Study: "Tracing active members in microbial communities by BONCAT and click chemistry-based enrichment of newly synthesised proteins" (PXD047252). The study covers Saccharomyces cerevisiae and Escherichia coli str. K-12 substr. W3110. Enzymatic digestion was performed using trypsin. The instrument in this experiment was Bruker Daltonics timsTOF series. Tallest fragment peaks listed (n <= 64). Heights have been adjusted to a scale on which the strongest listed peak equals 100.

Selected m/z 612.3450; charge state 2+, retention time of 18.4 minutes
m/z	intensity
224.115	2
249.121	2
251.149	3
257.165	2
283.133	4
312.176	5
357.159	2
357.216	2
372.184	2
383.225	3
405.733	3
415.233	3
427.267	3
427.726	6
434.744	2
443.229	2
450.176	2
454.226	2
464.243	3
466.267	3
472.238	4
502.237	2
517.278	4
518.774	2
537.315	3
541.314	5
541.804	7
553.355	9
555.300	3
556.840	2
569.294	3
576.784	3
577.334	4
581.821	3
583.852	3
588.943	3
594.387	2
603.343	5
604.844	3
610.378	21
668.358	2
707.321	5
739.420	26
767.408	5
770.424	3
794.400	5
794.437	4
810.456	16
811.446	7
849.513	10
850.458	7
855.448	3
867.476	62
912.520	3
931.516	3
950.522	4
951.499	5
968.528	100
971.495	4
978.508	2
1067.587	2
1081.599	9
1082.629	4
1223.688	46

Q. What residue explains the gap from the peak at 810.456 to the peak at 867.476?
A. A difference of 57.020 is observed; it matches glycine (G), residue mass 57.021.

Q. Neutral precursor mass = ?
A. Mass (neutral) 1222.675 Da, computed as (m/z − 1.00728) × 2.

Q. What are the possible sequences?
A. AAITGAEGKIHR
Match confidence: 99%

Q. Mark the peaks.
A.
251.149 → int. IH
312.176 → y2
357.216 → b4
405.733 → y7++
541.314 → y10++
553.355 → y4
603.343 → prec-H2O++
610.378 → y5
739.420 → y6
810.456 → y7
850.458 → y8-NH3
867.476 → y8
912.520 → b10
950.522 → y9-H2O
951.499 → y9-NH3
968.528 → y9
1081.599 → y10
1223.688 → prec

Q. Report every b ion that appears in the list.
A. b4 and b10.